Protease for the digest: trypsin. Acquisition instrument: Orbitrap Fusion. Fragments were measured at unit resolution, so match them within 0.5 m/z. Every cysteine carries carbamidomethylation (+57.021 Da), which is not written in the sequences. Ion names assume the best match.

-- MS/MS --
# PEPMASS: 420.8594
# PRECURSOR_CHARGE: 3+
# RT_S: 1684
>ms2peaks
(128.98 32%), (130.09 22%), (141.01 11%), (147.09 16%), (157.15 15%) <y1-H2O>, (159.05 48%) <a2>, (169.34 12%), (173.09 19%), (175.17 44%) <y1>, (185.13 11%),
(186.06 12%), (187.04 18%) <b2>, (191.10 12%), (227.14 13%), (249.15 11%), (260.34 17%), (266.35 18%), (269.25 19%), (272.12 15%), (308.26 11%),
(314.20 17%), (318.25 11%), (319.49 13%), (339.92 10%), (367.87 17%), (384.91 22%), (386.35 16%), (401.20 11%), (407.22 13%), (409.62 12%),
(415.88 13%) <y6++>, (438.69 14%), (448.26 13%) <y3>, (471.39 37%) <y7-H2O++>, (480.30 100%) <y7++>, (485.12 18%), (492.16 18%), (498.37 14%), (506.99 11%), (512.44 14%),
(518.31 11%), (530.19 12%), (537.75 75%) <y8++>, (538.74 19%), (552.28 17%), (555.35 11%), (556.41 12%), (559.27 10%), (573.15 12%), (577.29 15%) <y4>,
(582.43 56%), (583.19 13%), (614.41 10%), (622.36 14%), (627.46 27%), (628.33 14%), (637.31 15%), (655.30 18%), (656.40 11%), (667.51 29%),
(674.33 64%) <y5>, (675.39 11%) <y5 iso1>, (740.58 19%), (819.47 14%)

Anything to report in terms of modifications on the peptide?
Nope.

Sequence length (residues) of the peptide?
Number of residues: 10.

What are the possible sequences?
DADERPELCR
Confidence in the match: 99%

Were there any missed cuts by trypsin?
None were missed.

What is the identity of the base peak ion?
The signal at m/z 480.30 corresponds to y7++, namely the last 7 residues (ERPELCR), charge 2+.

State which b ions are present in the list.
b2.

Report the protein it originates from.
Protein transport protein SEC24 B (SEC24B, Q9M291), residues 480 to 489 (other genes whose proteins hold it: 5).